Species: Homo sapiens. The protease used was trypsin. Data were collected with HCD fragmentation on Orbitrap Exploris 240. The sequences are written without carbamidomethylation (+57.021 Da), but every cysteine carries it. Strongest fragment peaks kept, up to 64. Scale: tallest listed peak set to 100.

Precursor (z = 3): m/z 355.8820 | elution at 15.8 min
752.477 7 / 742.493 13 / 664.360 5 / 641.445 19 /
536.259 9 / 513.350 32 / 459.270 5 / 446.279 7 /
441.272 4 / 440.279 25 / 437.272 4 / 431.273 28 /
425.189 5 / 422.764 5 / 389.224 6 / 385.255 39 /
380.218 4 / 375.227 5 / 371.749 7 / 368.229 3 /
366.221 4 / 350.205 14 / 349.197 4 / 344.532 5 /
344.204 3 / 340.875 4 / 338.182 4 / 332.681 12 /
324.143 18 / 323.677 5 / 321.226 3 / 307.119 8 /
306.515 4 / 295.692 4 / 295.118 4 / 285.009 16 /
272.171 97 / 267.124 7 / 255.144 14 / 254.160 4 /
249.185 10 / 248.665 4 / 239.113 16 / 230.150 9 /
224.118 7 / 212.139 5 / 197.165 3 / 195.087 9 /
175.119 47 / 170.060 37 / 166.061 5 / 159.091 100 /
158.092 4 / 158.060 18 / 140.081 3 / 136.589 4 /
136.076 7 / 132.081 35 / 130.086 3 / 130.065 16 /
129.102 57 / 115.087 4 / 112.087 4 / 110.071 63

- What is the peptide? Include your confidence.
  WHTKKLPR (0.99)

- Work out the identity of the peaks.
  H immonium 110.071; R-NH3 immonium 112.087; y2++ 136.589; y1-NH3+ 158.092; W immonium 159.091; y1+ 175.119; internal TK-H2O 212.139; internal TK 230.150; internal HT 239.113; y4-NH3++ 248.665; y2-H2O+ 254.160; y2-NH3+ 255.144; y2+ 272.171; y5++ 321.226; b2+ 324.143; b5-NH3++ 332.681; p-NH3+++ 350.205; y3-NH3+ 368.229; y6++ 371.749; y3+ 385.255; b6-NH3++ 389.224; b3+ 425.189; y7-H2O++ 431.273; y7++ 440.279; y4+ 513.350; b4-NH3+ 536.259; y5+ 641.445; b5-NH3+ 664.360; y6+ 742.493